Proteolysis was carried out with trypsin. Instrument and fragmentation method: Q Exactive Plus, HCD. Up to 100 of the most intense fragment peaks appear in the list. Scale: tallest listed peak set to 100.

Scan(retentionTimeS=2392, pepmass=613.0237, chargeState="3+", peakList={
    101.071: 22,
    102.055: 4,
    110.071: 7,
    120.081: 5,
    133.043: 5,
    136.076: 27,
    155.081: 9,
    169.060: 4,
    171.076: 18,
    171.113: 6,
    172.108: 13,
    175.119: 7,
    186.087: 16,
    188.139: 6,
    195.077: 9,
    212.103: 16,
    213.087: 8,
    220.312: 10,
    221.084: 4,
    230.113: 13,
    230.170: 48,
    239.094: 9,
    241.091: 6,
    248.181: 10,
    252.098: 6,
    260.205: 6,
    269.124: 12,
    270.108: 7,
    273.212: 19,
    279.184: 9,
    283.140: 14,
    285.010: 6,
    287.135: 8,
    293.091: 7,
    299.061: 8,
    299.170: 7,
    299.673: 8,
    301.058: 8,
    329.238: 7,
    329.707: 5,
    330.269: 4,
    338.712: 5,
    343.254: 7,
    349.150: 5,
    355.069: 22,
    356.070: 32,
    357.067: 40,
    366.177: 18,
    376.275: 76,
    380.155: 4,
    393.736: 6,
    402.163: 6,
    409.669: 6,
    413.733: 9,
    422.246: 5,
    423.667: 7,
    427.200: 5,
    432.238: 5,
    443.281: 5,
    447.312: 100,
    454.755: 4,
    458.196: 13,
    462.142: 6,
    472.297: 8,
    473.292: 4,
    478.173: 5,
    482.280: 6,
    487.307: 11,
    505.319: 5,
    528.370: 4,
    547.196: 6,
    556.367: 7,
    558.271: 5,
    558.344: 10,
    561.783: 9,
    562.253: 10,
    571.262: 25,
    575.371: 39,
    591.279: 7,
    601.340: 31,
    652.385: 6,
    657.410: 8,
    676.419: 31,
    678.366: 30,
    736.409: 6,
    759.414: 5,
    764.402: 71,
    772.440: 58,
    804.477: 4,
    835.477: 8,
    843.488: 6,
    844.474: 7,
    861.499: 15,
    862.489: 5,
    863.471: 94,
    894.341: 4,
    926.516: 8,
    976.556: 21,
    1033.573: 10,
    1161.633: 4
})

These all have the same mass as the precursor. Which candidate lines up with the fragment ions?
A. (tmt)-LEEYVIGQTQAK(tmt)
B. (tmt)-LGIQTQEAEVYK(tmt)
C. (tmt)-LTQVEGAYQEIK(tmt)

(tmt)-LEEYVIGQTQAK(tmt), choice A. The b and y ions that match come to 15 for A, 2 for B and 2 for C.

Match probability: 99%
Identified fragments:
m/z 447.312: y2
m/z 863.471: b5
m/z 376.275: y1
m/z 764.402: b4
m/z 230.170: tag ion
m/z 575.371: y3
m/z 601.340: b3
m/z 676.419: y4
m/z 136.076: immonium Y
m/z 101.071: immonium Q
m/z 976.556: b6
m/z 186.087: internal-GQ
m/z 212.103: internal-QT-H2O
m/z 861.499: y6
m/z 230.113: internal-QT
m/z 269.124: internal-GQT-H2O
m/z 558.344: y3-NH3
m/z 1033.573: b7
m/z 287.135: internal-GQT
m/z 472.297: b2
m/z 835.477: a5
m/z 299.170: internal-IGQ
m/z 844.474: y6-NH3
m/z 343.254: b1
m/z 171.113: internal-IG
m/z 393.736: y5-H2O^2
m/z 736.409: a4
m/z 843.488: y6-H2O
m/z 329.707: y4-H2O^2
m/z 338.712: y4^2
m/z 422.246: y6-H2O^2
m/z 1161.633: b8
m/z 102.055: immonium E
m/z 804.477: y5